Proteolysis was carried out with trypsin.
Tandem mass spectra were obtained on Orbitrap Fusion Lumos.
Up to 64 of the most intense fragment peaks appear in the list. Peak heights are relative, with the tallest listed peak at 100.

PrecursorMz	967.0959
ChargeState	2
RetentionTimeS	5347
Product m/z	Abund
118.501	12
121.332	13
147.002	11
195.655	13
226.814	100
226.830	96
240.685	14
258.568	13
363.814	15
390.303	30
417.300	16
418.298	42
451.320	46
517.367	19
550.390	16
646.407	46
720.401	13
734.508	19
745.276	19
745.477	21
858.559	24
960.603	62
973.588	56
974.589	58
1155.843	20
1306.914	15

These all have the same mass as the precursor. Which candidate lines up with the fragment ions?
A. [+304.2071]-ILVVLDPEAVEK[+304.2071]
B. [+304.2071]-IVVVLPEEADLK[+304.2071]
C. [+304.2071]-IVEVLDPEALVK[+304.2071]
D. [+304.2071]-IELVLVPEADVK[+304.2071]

[+304.2071]-IVEVLDPEALVK[+304.2071], listed as C. Series b and y, matched ions: 2 for A, 3 for B, 10 for C and 3 for D.

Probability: 0.99
Annotation: 451.320 (y(1)) | 550.390 (y(2)) | 734.508 (y(4)) | 960.603 (y(6)) | 418.298 (b(1)) | 517.367 (b(2)) | 646.407 (b(3)) | 745.477 (b(4)) | 858.559 (b(5)) | 973.588 (b(6)) | 390.303 (a(1)) | 974.589 (b(6)+i)